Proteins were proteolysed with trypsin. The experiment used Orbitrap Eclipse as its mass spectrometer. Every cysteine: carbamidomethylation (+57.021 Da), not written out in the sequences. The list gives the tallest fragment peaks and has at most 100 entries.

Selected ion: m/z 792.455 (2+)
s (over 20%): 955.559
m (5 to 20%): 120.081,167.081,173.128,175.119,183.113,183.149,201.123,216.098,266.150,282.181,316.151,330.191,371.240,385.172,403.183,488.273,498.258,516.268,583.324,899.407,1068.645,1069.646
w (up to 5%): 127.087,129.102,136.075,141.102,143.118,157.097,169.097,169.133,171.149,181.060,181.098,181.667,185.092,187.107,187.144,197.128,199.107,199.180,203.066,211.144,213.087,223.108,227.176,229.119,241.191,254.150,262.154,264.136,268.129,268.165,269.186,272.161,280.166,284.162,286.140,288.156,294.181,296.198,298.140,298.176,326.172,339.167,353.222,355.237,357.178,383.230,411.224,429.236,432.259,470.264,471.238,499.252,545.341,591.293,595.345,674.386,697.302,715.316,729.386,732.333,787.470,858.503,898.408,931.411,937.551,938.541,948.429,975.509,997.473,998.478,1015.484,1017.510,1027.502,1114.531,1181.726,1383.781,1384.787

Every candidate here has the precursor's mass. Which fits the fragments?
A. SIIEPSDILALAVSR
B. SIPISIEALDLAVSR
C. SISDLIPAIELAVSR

Option: C; peptide: SISDLIPAIELAVSR.

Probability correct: 0.99
Explained peaks:
- y1, 175.119
- y2, 262.154
- y4, 432.259
- y5, 545.341
- y6, 674.386
- y7, 787.470
- y8, 858.503
- y9, 955.559
- y10, 1068.645
- y11, 1181.726
- y13, 1383.781
- b2, 201.123
- b3, 288.156
- b4, 403.183
- b5, 516.268
- y9-H2O, 937.551
- y9-NH3, 938.541
- b2-H2O, 183.113
- b4-H2O, 385.172
- b5-H2O, 498.258
- a2, 173.128
- a5, 488.273
- int. PA-CO, 141.102
- int. PA, 169.097
- int. IP-CO, 183.149
- int. VS, 187.107
- int. LI-CO, 199.180
- int. SD, 203.066
- int. IP, 211.144
- int. LI, 227.176
- int. DL, 229.119
- int. IPA, 282.181
- int. ISD-H2O, 298.140
- int. ISD, 316.151
- int. PAIE, 411.224
- int. ISDL, 429.236
- int. PAIELA, 595.345
- y10 iso1, 1069.646
- y13 iso1, 1384.787